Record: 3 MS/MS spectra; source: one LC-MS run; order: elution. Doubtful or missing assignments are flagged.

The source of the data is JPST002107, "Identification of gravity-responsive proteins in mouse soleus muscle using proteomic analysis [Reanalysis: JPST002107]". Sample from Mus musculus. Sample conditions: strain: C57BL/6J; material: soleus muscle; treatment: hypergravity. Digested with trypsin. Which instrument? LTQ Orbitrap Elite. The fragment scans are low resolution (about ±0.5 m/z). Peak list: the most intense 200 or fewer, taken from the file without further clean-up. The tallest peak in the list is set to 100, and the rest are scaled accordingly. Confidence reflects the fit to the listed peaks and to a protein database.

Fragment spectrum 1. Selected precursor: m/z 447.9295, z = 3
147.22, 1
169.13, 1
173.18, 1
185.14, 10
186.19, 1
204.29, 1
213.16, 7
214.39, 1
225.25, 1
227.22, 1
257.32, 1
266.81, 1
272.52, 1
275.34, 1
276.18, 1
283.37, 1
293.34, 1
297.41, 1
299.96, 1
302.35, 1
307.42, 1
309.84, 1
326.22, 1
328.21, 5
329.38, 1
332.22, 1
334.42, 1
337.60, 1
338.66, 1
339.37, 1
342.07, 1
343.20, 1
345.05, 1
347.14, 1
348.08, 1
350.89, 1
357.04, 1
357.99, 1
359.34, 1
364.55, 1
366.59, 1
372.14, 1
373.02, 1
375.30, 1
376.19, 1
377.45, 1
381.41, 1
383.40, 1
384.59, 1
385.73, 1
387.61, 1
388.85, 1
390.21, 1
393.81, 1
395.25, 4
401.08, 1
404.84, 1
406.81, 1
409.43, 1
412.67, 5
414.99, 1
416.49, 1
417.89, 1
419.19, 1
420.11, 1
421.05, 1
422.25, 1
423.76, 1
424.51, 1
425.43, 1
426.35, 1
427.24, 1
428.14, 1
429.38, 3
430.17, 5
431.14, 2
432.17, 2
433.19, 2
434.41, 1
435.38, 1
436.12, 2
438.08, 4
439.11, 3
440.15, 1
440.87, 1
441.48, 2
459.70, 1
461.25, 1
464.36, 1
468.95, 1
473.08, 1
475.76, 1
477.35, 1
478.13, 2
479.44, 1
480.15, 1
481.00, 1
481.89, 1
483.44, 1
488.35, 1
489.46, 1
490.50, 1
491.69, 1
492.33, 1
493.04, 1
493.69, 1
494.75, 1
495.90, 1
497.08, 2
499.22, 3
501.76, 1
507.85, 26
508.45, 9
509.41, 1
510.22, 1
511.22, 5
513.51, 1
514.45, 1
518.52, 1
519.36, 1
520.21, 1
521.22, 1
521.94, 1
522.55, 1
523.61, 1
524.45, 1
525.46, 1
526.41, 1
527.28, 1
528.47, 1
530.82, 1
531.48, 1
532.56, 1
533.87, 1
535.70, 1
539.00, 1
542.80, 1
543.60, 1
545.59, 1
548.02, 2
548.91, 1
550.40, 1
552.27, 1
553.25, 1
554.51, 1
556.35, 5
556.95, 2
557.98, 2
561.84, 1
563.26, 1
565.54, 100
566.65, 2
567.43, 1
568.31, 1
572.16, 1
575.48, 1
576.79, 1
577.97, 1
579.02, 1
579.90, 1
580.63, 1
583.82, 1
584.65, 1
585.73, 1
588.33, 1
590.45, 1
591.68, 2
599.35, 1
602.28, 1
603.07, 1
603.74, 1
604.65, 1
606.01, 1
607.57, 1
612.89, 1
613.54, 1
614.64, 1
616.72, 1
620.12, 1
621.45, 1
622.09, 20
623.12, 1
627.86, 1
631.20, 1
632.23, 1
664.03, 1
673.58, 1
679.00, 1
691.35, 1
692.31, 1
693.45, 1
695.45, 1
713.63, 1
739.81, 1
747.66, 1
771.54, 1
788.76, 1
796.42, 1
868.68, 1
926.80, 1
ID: VLDPEGK[Carbamidomethyl]GTIKK
Estimated probability: 35%
Next best: VLDPEGKGTIK[Carbamidomethyl]K - 25%; VLDPE[Carbamidomethyl]GKGTIKK - 5%
The fragments leave the site open.
Identified fragments for the leading candidate:
- 185.14: a2
- 213.16: b2
- 328.21: b3
- 395.25: y7^2+
- 478.13: b9^2+
- 507.85: y9^2+
- 556.35: y10-H2O^2+
- 565.54: y10^2+
- 622.09: y11^2+

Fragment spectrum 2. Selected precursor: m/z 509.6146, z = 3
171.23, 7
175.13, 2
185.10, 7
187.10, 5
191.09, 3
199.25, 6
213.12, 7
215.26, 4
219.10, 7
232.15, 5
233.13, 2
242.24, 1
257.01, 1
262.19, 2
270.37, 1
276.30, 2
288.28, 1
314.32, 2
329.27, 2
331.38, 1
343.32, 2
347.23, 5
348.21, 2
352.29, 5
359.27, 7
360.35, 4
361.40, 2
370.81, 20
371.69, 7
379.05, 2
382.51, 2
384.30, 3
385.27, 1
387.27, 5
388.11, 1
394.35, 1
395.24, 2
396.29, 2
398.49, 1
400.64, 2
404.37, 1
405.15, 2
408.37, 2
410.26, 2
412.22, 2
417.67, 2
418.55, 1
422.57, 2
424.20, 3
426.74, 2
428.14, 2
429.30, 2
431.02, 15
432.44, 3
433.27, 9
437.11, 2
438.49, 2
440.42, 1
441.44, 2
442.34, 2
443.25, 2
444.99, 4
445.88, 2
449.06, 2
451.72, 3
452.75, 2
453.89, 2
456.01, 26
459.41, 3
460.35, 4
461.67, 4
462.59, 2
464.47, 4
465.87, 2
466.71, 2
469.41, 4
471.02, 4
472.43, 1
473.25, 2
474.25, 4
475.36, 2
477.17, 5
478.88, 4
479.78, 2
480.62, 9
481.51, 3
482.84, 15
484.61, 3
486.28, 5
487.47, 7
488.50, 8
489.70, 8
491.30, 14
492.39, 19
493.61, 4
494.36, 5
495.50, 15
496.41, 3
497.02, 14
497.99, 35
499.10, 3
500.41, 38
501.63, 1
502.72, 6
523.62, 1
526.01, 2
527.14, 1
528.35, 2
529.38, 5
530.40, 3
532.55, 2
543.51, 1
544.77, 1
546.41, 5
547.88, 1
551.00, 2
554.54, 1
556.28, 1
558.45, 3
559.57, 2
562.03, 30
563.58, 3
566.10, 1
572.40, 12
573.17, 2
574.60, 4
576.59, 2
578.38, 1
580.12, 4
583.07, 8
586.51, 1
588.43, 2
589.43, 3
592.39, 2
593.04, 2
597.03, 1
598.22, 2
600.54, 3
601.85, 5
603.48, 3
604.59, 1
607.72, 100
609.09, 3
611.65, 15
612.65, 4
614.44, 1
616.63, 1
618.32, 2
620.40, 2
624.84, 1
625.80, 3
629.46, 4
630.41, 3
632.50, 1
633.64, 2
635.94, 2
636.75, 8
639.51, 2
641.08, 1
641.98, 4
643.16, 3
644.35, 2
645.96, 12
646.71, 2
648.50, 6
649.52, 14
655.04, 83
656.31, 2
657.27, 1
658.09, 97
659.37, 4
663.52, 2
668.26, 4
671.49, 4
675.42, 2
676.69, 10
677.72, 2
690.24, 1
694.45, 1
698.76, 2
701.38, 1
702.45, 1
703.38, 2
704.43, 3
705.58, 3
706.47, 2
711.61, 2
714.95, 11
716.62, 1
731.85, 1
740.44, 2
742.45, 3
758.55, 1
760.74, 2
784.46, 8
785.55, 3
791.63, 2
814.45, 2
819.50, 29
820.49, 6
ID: VLGNPKNEELK[Carbamyl]SR
Estimated probability: 70%
Next best: -
Identified fragments:
- 175.13: y1
- 213.12: b2
- 384.30: b4
- 433.27: y3
- 491.30: b9^2+
- 546.41: y4
- 572.40: y9^2+
- 658.09: y11^2+
- 676.69: b12^2+

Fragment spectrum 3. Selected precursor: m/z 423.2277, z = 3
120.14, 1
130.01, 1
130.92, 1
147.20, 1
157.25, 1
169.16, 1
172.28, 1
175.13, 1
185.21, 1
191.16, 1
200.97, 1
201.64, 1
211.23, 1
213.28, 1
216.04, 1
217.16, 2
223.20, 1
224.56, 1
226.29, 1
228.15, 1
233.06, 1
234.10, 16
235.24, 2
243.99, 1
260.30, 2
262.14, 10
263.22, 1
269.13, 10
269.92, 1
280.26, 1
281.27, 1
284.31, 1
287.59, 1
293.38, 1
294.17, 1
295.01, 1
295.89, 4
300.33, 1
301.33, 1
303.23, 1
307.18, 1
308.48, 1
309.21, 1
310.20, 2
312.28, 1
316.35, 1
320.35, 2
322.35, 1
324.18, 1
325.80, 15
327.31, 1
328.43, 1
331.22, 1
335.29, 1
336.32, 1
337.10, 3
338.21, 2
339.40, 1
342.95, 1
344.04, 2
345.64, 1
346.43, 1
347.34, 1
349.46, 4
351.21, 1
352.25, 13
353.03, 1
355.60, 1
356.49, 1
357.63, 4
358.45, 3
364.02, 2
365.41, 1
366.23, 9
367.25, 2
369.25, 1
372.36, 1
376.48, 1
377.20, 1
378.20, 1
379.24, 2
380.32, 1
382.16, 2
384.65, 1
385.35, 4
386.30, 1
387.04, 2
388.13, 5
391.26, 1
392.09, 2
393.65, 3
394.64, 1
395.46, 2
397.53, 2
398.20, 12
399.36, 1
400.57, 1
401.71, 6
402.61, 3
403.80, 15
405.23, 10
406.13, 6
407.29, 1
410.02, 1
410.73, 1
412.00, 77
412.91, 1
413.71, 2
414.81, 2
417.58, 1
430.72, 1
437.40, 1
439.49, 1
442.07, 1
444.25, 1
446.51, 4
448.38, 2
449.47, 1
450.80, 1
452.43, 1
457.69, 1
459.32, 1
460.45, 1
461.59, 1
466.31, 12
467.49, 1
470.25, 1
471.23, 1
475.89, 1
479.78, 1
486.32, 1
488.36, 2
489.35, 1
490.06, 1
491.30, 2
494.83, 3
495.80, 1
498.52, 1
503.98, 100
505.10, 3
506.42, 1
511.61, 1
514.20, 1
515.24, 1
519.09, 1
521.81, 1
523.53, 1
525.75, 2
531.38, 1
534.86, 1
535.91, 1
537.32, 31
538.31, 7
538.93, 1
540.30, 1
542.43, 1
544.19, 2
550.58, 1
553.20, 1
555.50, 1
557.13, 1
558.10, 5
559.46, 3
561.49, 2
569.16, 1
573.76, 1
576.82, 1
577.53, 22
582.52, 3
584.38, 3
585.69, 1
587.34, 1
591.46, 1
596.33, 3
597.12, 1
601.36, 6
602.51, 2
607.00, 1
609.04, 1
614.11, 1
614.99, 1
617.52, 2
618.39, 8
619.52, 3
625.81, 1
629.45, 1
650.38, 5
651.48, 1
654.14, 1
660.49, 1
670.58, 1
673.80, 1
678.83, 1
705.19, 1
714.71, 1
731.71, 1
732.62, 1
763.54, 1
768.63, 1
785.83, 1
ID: NFDKILAEW[Trp->Kynurenin]K
Estimated probability: 90%
Next best: -
Error: +0.3 ppm
Share of listed intensity explained: 44%
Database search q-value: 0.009
Identified fragments:
- 234.10: a2 or y3^2+
- 262.14: b2
- 269.13: y4^2+
- 325.80: y5^2+
- 366.23: b6^2+
- 446.51: y7^2+
- 466.31: y3
- 467.49: y3 isotope
- 503.98: y8^2+
- 537.32: y4
- 538.31: y4 isotope
- 561.49: b9^2+
- 577.53: y9^2+
- 601.36: b5-NH3
- 602.51: b5-NH3 isotope
- 618.39: b5
- 619.52: b5 isotope
- 650.38: y5
- 651.48: y5 isotope